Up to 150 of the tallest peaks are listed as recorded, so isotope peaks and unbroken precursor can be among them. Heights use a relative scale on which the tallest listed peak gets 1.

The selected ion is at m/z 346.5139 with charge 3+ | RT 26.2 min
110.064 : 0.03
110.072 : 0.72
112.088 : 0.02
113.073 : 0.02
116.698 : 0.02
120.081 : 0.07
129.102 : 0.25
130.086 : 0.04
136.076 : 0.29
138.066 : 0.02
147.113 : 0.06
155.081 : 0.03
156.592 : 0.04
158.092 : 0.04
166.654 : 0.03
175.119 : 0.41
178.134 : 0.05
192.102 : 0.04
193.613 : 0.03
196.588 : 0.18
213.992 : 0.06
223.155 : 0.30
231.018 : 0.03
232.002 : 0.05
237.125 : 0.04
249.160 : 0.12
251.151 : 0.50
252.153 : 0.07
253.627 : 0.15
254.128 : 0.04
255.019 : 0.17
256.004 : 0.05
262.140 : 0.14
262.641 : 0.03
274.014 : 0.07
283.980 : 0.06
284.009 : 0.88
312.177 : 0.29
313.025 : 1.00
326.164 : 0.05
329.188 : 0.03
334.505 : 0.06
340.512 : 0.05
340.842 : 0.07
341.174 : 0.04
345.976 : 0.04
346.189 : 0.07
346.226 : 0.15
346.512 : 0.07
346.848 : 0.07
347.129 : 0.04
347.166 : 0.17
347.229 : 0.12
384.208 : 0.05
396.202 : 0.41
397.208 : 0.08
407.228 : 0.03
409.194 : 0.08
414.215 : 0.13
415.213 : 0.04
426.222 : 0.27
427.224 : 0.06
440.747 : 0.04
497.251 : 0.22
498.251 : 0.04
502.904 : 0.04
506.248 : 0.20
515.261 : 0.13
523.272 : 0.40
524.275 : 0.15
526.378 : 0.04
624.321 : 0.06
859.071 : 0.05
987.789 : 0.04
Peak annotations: 175.119 (y1), 312.177 (y2), 156.592 (y2(2+)), 426.222 (y3), 523.272 (y4), 262.140 (y4(2+)), 624.321 (y5), 251.151 (b2), 414.215 (b3), 515.261 (b4), 158.092 (y1-NH3), 409.194 (y3-NH3), 506.248 (y4-NH3), 253.627 (y4-NH3(2+)), 396.202 (b3-H2O), 497.251 (b4-H2O), 223.155 (a2), 340.512 (precursor-H2O(3+)), 340.842 (precursor-NH3(3+)), 346.512 (precursor(3+)), 110.072 (immonium H), 112.088 (immonium R-NH3), 136.076 (immonium Y), 252.153 (b2 isotope), 254.128 (y4-NH3(2+) isotope), 262.641 (y4(2+) isotope), 341.174 (precursor-NH3(3+) isotope), 346.848 (precursor(3+) isotope), 397.208 (b3-H2O isotope), 427.224 (y3 isotope), 498.251 (b4-H2O isotope), 524.275 (y4 isotope)
Ranked matches:
1) HLYTPNHR, 99%
Modified residues: none; Theoretical neutral mass: 1036.5203 Da; Precursor mass error: -0.4 ppm; Bond coverage: 6 of 7; Source protein: Methyltransferase-like protein 22 (METTL22, Q9BUU2); Location: 25-32; Protein's organism: Homo sapiens

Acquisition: Taxonomy: Homo sapiens. Fragmentation method: HCD.